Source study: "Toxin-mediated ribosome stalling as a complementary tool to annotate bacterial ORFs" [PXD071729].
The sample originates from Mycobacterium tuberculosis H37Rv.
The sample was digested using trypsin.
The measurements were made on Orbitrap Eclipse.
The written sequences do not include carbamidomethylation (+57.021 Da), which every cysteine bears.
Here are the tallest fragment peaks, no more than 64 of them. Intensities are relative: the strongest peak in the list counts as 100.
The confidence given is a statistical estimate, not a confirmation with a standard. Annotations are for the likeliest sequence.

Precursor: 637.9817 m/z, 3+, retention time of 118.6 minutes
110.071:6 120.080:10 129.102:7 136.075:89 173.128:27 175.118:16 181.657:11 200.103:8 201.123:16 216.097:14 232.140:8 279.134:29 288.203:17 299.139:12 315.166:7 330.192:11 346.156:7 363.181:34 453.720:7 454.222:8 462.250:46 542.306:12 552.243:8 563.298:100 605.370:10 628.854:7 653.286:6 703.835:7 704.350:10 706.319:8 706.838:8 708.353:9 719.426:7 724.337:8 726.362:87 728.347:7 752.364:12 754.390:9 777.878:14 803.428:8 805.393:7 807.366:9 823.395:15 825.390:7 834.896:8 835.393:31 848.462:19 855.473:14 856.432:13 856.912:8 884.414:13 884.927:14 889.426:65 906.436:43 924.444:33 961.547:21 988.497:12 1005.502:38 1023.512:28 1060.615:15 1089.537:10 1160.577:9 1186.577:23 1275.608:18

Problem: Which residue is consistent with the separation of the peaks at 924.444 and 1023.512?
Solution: Gap 99.068: valine (V), residue mass 99.068.

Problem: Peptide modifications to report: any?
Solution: Modifications to report: none.

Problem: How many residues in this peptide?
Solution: The peptide has 17 residues.

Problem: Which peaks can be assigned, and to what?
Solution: {"imm H": 110.07, "imm Y": 136.08, "a2+": 173.13, "y1+": 175.12, "b2+": 201.12, "y2+": 232.14, "y3-NH3+": 346.16, "y3+": 363.18, "b9-H2O++": 453.72, "b9-H2O++ M+1": 454.22, "y4+": 462.25, "y5+": 563.30, "y12++": 706.84, "y6-H2O+": 708.35, "y6+": 726.36, "b7+": 752.36, "b8-H2O+": 805.39, "b8+": 823.40, "y7+": 889.43, "b9-H2O+": 906.44, "b9+": 924.44, "y8+": 988.50, "b10-H2O+": 1005.50, "b10+": 1023.51, "y9+": 1089.54, "y10+": 1160.58, "b11+": 1186.58, "y11+": 1275.61}

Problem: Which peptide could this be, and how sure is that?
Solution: VTADLHDATVYYTVMGR
ID confidence: high